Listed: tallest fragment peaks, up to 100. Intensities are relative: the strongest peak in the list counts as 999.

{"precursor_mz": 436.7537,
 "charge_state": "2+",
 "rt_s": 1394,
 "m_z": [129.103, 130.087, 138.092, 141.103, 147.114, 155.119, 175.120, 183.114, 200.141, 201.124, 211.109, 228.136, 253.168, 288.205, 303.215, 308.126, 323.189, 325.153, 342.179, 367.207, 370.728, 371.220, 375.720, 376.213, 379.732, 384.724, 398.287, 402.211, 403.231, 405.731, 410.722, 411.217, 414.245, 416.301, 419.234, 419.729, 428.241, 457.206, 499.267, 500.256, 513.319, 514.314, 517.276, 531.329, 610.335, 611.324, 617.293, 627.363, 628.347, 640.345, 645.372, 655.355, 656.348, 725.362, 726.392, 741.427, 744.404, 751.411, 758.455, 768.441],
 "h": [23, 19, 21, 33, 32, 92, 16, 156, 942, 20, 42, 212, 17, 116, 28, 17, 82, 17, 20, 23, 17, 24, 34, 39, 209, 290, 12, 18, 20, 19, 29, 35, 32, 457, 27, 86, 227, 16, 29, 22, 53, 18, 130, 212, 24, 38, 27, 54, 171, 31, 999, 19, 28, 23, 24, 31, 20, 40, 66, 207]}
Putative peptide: NLNDLRK
Confidence in the match: 99%
PTMs: none | Precursor error: +6.0 ppm | Matched intensity: 69% | Bonds covered: 6 of 6 | Measured neutral mass: 871.493 Da | Order not fixed by the main ion series: none
Matched peaks: y1-H2O 129.103; y1-NH3 130.087; y1 147.114; a2 200.141; b2-NH3 211.109; b2 228.136; y2 303.215; y5^2+ 323.189; b3-NH3 325.153; b3 342.179; y6-H2O^2+ 370.728; y6-NH3^2+ 371.220; y6^2+ 379.732; y3-H2O 398.287; y3 416.301; precursor-NH3^2+ 428.241; b4 457.206; internal NDLR 499.267; y4-H2O 513.319; y4 531.329; y5-H2O 627.363; y5-NH3 628.347; y5 645.372; b6 726.392; y6-NH3 741.427; y6 758.455

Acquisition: The sample is from Homo sapiens. The proteins were cleaved with trypsin. Note that fragmentation was by HCD.